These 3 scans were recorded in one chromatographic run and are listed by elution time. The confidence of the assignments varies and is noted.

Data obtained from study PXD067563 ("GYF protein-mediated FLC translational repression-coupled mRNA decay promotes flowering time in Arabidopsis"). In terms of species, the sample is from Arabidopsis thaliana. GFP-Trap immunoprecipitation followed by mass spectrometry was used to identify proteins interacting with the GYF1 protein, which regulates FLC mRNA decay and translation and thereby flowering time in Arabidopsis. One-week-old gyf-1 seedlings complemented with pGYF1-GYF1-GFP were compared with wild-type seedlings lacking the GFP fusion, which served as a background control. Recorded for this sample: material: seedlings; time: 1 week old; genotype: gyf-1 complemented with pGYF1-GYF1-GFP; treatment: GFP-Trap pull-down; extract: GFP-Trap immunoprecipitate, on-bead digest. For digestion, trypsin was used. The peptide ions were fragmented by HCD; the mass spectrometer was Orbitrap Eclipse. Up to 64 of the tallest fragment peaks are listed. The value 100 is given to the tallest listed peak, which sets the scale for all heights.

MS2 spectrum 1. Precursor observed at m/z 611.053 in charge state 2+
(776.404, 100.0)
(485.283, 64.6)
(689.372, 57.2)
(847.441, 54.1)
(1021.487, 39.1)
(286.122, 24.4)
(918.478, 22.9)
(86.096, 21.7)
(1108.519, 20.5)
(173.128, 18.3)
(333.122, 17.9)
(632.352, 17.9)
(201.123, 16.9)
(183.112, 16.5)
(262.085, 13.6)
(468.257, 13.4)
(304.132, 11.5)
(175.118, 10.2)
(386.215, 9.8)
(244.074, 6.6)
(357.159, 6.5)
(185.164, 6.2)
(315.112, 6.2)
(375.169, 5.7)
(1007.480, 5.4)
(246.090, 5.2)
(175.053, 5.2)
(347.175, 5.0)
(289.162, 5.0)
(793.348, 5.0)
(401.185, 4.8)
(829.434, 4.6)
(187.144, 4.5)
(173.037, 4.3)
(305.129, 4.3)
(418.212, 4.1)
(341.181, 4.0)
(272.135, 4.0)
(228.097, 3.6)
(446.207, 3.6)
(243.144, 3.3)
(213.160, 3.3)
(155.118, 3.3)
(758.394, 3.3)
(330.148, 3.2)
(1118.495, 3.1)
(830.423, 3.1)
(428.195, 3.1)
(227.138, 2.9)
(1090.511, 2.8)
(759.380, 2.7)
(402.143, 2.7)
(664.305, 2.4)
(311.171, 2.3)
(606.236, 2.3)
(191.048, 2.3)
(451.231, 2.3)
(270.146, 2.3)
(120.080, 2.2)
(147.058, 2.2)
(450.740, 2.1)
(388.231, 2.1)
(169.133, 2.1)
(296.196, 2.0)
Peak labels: none made
Potential peptides: none found
Observed mass: 1220.091 Da

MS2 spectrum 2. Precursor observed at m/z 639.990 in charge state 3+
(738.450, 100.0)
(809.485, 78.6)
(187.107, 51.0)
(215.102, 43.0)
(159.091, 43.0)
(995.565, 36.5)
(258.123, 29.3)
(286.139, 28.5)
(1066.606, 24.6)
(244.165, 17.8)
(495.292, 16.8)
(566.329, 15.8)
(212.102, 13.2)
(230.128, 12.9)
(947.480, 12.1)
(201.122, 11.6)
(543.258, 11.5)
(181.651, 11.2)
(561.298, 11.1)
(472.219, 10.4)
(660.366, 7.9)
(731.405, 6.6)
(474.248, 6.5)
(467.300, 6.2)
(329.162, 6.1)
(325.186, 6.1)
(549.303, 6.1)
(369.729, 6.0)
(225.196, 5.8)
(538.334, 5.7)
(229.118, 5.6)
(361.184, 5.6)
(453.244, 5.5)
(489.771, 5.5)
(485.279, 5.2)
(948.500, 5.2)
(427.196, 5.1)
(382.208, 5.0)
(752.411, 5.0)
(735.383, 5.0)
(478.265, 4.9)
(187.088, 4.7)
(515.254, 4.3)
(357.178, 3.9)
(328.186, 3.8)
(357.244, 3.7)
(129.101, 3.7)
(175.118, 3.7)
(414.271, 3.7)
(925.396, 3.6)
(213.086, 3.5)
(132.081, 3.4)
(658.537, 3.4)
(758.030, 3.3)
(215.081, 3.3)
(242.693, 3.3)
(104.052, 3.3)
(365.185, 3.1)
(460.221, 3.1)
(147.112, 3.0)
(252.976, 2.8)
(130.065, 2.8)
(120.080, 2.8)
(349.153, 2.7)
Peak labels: none made
Potential peptides: unidentified
Observed mass: 1916.948 Da
Part of the spectrum fits: DVAWAPNLGLPK/2 at m/z 640.85, with y1 147.112, b2 215.102, y2 244.165, b3 286.139, y4 414.271, b4 472.219, b5 543.258, y7 738.450, y8 809.485, y9 995.565, y10 1066.606

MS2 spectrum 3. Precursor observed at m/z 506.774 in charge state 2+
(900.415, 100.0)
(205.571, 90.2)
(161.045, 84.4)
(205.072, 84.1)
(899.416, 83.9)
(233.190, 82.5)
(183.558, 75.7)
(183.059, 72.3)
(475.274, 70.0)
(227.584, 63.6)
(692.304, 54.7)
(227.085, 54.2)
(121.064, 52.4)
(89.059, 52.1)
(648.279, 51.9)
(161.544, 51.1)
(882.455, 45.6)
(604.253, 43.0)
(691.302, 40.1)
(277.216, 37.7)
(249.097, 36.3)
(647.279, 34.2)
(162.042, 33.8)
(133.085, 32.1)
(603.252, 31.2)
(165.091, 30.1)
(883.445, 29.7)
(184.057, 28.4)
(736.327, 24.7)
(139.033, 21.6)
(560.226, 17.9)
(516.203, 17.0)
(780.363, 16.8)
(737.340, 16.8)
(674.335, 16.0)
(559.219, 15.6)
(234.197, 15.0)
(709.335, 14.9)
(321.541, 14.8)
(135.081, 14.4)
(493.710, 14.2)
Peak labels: none made
Potential peptides: no confident match
Observed mass: 1011.533 Da